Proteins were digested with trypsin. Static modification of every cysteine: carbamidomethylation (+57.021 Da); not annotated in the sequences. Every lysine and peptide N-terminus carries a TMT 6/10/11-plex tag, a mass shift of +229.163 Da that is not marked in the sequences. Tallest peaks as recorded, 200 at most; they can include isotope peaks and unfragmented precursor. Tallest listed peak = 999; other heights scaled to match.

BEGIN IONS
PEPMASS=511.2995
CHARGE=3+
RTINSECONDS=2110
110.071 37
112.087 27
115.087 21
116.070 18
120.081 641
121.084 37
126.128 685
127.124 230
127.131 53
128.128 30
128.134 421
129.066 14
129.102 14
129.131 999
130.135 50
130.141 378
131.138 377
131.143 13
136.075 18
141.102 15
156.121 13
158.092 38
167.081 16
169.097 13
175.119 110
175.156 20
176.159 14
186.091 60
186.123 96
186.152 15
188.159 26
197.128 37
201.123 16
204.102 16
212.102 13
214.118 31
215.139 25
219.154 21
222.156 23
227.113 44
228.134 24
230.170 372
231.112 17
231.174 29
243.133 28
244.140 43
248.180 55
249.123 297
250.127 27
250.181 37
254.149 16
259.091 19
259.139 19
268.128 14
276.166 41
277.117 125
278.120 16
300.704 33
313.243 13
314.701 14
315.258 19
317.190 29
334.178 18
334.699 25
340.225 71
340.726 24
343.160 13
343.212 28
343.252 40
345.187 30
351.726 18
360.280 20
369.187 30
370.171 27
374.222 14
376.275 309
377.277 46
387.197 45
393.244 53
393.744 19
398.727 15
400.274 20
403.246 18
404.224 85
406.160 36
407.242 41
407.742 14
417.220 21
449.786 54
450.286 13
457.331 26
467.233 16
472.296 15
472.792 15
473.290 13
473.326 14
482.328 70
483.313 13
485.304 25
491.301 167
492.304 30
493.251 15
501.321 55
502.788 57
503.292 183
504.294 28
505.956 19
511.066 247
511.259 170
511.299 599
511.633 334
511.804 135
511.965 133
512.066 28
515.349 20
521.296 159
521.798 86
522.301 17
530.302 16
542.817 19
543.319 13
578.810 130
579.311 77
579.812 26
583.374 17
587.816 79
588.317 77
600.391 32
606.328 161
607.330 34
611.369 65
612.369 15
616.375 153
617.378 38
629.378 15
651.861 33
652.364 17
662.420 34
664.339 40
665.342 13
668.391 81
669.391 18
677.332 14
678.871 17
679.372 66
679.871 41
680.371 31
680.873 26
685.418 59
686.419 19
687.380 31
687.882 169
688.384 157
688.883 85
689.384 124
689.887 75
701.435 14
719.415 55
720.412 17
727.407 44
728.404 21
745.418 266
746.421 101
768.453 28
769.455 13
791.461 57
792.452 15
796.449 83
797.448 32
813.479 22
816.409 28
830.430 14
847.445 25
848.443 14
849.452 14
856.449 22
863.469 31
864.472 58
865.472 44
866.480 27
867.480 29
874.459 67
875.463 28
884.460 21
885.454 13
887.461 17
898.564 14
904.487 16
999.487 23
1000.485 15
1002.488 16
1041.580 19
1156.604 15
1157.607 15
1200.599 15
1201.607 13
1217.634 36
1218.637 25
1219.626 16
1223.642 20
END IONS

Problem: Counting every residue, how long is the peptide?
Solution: It contains 9 residues.

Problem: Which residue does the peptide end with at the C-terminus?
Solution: K (lysine).

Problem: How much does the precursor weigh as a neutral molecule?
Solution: 1530.877 Da = 3 × (m/z − 1.00728).

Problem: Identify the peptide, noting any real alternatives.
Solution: LREGQLDDK 99%

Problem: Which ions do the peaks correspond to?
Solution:
112.087  imm R-NH3
126.128  tag reporter
127.124  tag reporter
127.131  tag reporter
128.128  tag reporter
128.134  tag reporter
129.131  tag reporter
130.135  tag reporter
130.141  tag reporter
131.138  tag reporter
131.143  tag reporter
230.170  whole tag
231.174  whole tag iso1
250.181  b2²⁺
314.701  b3²⁺
315.258  a1
334.699  b4-NH3²⁺
343.212  b4²⁺
343.252  b1
376.275  y1
377.277  y1 iso1
398.727  b5-NH3²⁺
407.242  b5²⁺
407.742  b5²⁺ iso1
473.290  y2-H2O
482.328  b2-NH3
491.301  y2
492.304  y2 iso1
511.299  precursor³⁺
511.633  precursor³⁺ iso1
511.965  precursor³⁺ iso2
521.296  b7²⁺
521.798  b7²⁺ iso1
522.301  b7²⁺ iso2
578.810  b8²⁺
579.311  b8²⁺ iso1
579.812  b8²⁺ iso2
588.317  y3-H2O
606.328  y3
607.330  y3 iso1
611.369  b3-NH3
612.369  b3-NH3 iso1
668.391  b4-NH3
669.391  b4-NH3 iso1
685.418  b4
686.419  b4 iso1
719.415  y4
720.412  y4 iso1
796.449  b5-NH3
797.448  b5-NH3 iso1
813.479  b5
887.461  y6-NH3
904.487  y6
1041.580  b7
1156.604  b8
1157.607  b8 iso1

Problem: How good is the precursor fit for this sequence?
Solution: The mass error is -0.3 ppm, as the calculated m/z is 511.2997.

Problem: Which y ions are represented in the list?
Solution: y1, y2, y3, y4 and y6.

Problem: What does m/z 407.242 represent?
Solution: The peak at m/z 407.242 is assigned to b5²⁺, which represents the first 5 residues (LREGQ), charge 2+.